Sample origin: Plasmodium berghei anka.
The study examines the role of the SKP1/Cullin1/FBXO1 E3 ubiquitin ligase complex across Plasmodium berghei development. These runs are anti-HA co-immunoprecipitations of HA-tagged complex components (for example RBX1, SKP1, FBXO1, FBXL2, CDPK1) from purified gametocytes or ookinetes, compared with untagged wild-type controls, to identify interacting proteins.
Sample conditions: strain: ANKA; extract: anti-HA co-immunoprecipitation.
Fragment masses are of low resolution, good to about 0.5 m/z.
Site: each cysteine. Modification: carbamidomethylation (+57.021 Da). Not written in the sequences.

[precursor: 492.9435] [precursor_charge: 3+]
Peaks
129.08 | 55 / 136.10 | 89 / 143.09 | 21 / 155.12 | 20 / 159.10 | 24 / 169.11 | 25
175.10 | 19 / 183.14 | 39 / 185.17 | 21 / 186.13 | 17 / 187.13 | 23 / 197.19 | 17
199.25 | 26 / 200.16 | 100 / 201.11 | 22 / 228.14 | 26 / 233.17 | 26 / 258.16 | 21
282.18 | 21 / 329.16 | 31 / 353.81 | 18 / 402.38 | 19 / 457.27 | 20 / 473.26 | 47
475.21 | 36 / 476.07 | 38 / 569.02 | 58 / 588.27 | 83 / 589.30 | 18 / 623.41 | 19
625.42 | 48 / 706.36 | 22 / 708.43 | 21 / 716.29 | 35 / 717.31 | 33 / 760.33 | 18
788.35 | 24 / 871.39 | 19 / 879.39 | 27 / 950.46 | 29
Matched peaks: [(175.10, "y1"), (473.26, "y5"), (588.27, "y6"), (716.29, "y7"), (879.39, "y8"), (950.46, "y9"), (476.07, "y9++"), (569.02, "y11++"), (625.42, "y12++"), (228.14, "b2"), (200.16, "a2"), (136.10, "immonium Y"), (589.30, "y6 13C")]
Possible identities:
1. NLLSVAYKN[+0.9840]AVGAR	confident
Monoisotopic mass: 1475.8096 Da | Share of listed intensity explained: 48% | Observed mass: 1475.809 Da